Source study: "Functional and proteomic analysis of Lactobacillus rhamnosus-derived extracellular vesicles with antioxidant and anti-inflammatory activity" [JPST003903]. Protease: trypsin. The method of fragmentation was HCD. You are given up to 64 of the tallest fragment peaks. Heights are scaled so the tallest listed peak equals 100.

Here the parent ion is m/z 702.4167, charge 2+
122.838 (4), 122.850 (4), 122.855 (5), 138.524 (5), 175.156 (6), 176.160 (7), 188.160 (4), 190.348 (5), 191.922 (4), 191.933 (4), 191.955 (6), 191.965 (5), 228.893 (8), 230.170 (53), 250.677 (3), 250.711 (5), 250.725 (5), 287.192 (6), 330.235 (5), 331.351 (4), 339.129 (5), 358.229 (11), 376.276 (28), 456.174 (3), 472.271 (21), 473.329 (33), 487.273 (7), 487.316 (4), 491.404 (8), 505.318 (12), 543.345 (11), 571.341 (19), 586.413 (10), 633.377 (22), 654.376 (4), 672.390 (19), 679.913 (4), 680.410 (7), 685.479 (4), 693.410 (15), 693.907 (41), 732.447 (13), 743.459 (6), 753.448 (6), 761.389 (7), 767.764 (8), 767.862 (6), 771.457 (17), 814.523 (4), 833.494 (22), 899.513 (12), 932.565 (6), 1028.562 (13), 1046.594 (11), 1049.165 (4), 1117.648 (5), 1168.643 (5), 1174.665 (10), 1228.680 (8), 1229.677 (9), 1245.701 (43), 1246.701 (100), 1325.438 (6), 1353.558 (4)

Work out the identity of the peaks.
y1 376.276
y2 505.318
y3 633.377
y4 732.447
y5 833.494
y6 932.565
y8 1117.648
b1 287.192
b2 358.229
b3 472.271
b4 571.341
b5 672.390
b6 771.457
b7 899.513
b8 1028.562
b5-H2O 654.376
b6-H2O 753.448
a2 330.235
a4 543.345
a6 743.459
precursor-H2O++ 693.410
precursor-NH3++ 693.907
whole tag 230.170

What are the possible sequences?
(tmt)-GANVTVQEK(tmt) [99%]